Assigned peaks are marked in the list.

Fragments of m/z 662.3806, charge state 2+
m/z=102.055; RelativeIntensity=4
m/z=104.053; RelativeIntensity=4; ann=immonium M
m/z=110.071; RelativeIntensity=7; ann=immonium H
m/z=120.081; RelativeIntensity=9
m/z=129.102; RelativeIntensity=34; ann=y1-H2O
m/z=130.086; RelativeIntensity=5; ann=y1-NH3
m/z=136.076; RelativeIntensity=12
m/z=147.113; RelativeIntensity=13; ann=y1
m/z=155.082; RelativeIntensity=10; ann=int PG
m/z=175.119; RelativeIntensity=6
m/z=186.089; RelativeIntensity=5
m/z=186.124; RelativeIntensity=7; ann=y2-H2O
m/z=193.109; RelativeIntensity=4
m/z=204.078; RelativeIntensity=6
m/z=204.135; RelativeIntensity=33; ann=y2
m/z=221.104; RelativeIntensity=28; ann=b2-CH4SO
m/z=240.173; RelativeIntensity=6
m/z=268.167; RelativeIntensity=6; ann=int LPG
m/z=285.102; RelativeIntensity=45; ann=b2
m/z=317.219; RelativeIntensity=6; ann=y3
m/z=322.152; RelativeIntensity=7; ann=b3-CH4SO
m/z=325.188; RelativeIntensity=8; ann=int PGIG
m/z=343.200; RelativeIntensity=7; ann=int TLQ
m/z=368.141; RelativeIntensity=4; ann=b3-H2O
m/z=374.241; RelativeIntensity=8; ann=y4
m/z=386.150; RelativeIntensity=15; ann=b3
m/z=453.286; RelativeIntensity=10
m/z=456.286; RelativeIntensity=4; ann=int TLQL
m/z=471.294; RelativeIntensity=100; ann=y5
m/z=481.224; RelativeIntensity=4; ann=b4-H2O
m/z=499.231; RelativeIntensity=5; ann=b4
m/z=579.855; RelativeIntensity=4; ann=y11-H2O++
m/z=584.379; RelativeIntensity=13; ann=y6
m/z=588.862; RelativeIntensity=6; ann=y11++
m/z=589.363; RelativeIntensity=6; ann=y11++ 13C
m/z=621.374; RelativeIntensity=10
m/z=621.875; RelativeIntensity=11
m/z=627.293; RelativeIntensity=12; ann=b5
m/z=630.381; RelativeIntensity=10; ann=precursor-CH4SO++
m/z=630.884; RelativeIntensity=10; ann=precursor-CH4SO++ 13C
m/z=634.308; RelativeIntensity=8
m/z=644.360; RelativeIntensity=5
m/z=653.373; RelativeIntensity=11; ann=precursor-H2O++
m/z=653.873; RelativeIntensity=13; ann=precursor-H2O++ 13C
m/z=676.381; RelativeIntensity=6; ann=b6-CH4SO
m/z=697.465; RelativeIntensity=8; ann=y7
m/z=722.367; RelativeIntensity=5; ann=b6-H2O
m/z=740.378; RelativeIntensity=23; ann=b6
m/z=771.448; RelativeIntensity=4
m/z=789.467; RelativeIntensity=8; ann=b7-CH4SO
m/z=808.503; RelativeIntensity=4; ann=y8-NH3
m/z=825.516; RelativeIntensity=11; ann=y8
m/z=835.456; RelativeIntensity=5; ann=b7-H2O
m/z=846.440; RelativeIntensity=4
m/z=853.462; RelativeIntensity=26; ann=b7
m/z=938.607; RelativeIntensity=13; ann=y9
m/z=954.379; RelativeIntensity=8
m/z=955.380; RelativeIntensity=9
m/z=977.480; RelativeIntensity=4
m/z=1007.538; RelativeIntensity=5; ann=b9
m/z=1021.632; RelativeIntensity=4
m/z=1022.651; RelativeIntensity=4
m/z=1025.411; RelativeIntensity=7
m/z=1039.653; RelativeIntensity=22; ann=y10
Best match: M(ox)HTLQLLPGIGK (confidence 0.99)
Intensity explained: 81% | Bond coverage: 11 of 11 | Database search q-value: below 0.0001 | Source protein: Conserved hypothetical archaeal protein (MMP0091, Q6M127) | Order not fixed by the main ion series: none

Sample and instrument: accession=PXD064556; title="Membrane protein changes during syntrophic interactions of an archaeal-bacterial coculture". The study covers Nitratidesulfovibrio vulgaris str. Hildenborough and Methanococcus maripaludis S2. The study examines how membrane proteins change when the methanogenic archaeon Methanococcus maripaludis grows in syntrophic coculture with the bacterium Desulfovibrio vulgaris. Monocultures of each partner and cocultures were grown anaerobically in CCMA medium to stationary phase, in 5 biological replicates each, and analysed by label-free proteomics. The digesting enzyme was trypsin. MS/MS on Orbitrap Exploris 480, fragmentation by HCD.